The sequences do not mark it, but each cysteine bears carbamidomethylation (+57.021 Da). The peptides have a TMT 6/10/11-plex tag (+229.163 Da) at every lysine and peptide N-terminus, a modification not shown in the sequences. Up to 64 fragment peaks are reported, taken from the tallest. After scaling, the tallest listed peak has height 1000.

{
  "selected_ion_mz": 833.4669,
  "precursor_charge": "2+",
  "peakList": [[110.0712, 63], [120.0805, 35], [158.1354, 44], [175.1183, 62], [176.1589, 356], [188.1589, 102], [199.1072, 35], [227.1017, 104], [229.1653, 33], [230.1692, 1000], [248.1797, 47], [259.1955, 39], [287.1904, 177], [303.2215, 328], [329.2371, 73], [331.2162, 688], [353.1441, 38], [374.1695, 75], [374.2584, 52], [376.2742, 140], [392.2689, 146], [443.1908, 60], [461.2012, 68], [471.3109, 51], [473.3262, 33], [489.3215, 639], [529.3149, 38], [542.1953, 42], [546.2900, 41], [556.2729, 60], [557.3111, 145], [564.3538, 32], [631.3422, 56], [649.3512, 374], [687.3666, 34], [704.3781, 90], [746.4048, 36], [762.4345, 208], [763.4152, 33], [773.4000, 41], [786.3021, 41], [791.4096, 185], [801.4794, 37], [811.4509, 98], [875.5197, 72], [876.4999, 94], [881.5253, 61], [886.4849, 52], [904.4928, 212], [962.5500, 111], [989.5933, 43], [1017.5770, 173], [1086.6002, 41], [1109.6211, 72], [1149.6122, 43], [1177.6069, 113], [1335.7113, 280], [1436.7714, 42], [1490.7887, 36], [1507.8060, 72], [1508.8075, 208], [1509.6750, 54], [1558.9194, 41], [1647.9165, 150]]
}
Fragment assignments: 376.27 (y1 +K) | 489.32 (y2 +P(+15.99)) | 649.35 (y3 +C) | 762.43 (y4 +I) | 875.52 (y5 +I) | 962.55 (y6 +S) | 1109.62 (y7 +F) | 1335.71 (y9 +PE) | 331.22 (b1 +T) | 557.31 (b3 +PE) | 704.38 (b4 +F) | 791.41 (b5 +S) | 904.49 (b6 +I) | 1017.58 (b7 +I) | 1177.61 (b8 +C) | 471.31 (y2-18) | 631.34 (y3-18) | 773.40 (b5-18) | 886.48 (b6-18) | 303.22 (a1) | 529.31 (a3) | 763.42 (a5) | 876.50 (a6) | 1149.61 (a8) | 199.11 (PE-28 internal) | 227.10 (PE internal) | 374.17 (PEF internal) | 461.20 (PEFS internal) | 687.37 (PEFSII internal) | 120.08 (imm F) | 230.17 (intact tag)
First choice: TPEFSIICP(+15.99)K
P(correct): 0.90
Also possible: none in contention
Chemical formula: C70[13C]8H126N14[15N]2O21S
Backbone bonds with an ion: 8 of 9
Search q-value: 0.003
Protein: Uncharacterized protein (NEMVEDRAFT_v1g212, A7SBZ1)
Protein positions: 341-350
Taxon: Nematostella vectensis

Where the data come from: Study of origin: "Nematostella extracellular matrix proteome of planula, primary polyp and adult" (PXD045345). Derived from Nematostella vectensis. The sample: material: decellularized mesoglea (extracellular matrix). The proteins were cleaved with trypsin. MS used: Q Exactive.